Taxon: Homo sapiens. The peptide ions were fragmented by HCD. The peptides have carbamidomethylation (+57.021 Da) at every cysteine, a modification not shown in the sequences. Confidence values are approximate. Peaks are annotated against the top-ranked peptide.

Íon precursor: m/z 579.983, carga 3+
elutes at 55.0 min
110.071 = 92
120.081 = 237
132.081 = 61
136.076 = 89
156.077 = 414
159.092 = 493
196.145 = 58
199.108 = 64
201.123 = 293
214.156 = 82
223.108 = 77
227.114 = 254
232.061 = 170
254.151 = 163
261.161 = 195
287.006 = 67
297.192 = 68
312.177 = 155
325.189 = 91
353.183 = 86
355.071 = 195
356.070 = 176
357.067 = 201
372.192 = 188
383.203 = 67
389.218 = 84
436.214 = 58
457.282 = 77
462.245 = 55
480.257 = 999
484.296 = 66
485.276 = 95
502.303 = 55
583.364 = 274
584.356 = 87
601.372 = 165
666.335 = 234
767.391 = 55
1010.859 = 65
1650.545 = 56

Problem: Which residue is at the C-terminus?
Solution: Histidine (H)

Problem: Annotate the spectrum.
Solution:
  156.08 y1
  227.11 y2
  383.20 y4
  480.26 y5
  666.34 y6
  767.39 y7
  389.22 b3
  502.30 b4
  601.37 b5
  372.19 b3-NH3
  484.30 b4-H2O
  485.28 b4-NH3
  583.36 b5-H2O
  214.16 a2
  199.11 int PT
  254.15 int PGV
  261.16 int LF
  325.19 int PGVA
  457.28 int FLVP
  110.07 Imm-H
  120.08 Imm-F
  159.09 Imm-W

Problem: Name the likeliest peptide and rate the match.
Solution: QLFLVPTATTWPGVAH
How sure: almost certain
Could also be: none close

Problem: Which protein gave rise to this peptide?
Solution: BLOC-2 complex member HPS6 (HPS6, Q86YV9), residues 199 to 214.

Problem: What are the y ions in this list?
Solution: y1, y2, y4, y5, y6 and y7.

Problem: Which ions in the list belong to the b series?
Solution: b3, b4 and b5.